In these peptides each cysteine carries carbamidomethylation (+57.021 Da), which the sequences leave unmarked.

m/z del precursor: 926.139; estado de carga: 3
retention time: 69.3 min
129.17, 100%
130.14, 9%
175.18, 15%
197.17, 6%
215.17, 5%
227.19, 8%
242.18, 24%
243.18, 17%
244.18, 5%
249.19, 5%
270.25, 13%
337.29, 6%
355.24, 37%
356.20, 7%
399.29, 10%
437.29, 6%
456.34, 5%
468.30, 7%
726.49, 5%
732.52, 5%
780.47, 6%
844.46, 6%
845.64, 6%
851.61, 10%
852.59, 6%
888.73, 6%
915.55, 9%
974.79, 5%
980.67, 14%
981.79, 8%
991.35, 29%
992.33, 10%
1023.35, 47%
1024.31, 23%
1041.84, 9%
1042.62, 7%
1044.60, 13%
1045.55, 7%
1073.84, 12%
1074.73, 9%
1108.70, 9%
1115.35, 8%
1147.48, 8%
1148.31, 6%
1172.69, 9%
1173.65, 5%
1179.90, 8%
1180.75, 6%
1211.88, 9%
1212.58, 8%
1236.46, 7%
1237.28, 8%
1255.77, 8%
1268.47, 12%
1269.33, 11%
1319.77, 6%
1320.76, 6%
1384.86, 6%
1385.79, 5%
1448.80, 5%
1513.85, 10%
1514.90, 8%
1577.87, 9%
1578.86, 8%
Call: IKIEFTPEQIEEFKEAFM(+15.99)LFDR
Estimated probability: 0.99
Molecular formula: C129H194N28O38S; Calculated monoisotopic mass: 2775.3830 Da; Cleavages seen: 15 of 21; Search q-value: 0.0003; From protein: Myosin light chain 3 (MYL3, P08590); Protein's organism: Homo sapiens; Precursor neutral mass: 2775.395 Da; Residues whose order the peaks leave open: I1-K2, E8-I10, F17-L19, F20-D21
Ion assignments: 1023.35 is y16 2+, 355.24 is b3, 242.18 is b2, 175.18 is y1, 1044.60 is y8, 1073.84 is y17 2+, 1268.47 is y20 2+, 1577.87 is y12, 1211.88 is y19 2+, 915.55 is y7, 1172.69 is y9, 1147.48 is y18 2+, 1578.86 is y12 isotope, 356.20 is b3 isotope, 1045.55 is y8 isotope, 844.46 is y6, 437.29 is y3, 337.29 is b3-H2O, 780.47 is y12-H2O 2+, 1319.77 is y10, 1448.80 is y11, 974.79 is y15 2+, 732.52 is b6, 1173.65 is y9 isotope

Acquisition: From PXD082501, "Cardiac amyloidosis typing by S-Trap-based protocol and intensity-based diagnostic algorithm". The sample was taken from Homo sapiens. Recorded for this sample: material: endomyocardial biopsy, amyloid-rich microdissected area; clinical group: cardiac amyloidosis; extract: S-Trap tryptic digest. Enzymatic digestion was performed using trypsin. Instrument: Orbitrap Fusion; fragmentation: HCD. MS2 resolution: low (0.5 m/z tolerance).